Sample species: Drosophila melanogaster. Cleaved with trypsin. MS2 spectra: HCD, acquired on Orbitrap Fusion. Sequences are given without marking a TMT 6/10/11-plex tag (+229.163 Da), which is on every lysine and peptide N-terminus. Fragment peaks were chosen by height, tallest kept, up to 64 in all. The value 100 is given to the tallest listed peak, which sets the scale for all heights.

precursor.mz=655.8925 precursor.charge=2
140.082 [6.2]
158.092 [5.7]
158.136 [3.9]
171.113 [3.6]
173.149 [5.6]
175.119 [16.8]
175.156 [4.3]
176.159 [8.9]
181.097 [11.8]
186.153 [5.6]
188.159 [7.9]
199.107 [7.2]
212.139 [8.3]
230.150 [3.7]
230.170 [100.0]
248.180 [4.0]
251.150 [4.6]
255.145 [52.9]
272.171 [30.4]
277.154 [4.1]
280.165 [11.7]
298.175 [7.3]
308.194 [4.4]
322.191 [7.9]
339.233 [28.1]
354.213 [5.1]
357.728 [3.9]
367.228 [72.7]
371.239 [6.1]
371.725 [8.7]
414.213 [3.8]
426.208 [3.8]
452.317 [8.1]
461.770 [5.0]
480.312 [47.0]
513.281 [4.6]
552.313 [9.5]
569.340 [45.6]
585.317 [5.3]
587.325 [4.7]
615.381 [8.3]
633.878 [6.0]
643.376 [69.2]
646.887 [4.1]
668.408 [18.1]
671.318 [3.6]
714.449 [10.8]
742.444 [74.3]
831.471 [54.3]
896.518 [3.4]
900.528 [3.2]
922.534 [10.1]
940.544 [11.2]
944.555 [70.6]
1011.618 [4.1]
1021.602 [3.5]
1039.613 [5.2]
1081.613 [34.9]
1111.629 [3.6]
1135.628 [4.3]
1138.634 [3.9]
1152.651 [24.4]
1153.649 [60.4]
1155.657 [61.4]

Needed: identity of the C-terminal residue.
The residue is arginine (R).

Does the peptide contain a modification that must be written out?
No, none.

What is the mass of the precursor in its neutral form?
1309.770 Da, obtained as 2 × (m/z − 1.00728).

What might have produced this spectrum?
HLYVPTVPR 99%

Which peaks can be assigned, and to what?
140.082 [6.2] unknown
158.092 [5.7] y1-NH3
158.136 [3.9] unknown
171.113 [3.6] internal PT-CO
173.149 [5.6] unknown
175.119 [16.8] y1
175.156 [4.3] unknown
176.159 [8.9] unknown
181.097 [11.8] internal PT-H2O
186.153 [5.6] unknown
188.159 [7.9] unknown
199.107 [7.2] internal PT
212.139 [8.3] unknown
230.150 [3.7] unknown
230.170 [100.0] whole tag
248.180 [4.0] unknown
251.150 [4.6] unknown
255.145 [52.9] y2-NH3
272.171 [30.4] y2
277.154 [4.1] internal LY
280.165 [11.7] internal VPT-H2O
298.175 [7.3] internal VPT
308.194 [4.4] unknown
322.191 [7.9] unknown
339.233 [28.1] a1
354.213 [5.1] y3-NH3
357.728 [3.9] unknown
367.228 [72.7] b1
371.239 [6.1] y3
371.725 [8.7] b4^2
414.213 [3.8] unknown
426.208 [3.8] unknown
452.317 [8.1] a2
461.770 [5.0] b6-H2O^2
480.312 [47.0] b2
513.281 [4.6] unknown
552.313 [9.5] y5-NH3
569.340 [45.6] y5
585.317 [5.3] unknown
587.325 [4.7] unknown
615.381 [8.3] a3
633.878 [6.0] unknown
643.376 [69.2] b3
646.887 [4.1] p-H2O^2
668.408 [18.1] y6
671.318 [3.6] unknown
714.449 [10.8] a4
742.444 [74.3] b4
831.471 [54.3] y7
896.518 [3.4] unknown
900.528 [3.2] unknown
922.534 [10.1] b6-H2O
940.544 [11.2] b6
944.555 [70.6] y8
1011.618 [4.1] a7
1021.602 [3.5] b7-H2O
1039.613 [5.2] b7
1081.613 [34.9] unknown
1111.629 [3.6] unknown
1135.628 [4.3] unknown
1138.634 [3.9] unknown
1152.651 [24.4] unknown
1153.649 [60.4] unknown
1155.657 [61.4] unknown

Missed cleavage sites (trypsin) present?
Missed cleavages: none.

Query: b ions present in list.
b1, b2, b3, b4, b6 and b7.

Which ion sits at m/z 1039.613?
Ion: b7. m/z: 1039.613. Corresponds to the first 7 residues (HLYVPTV), charge 1+.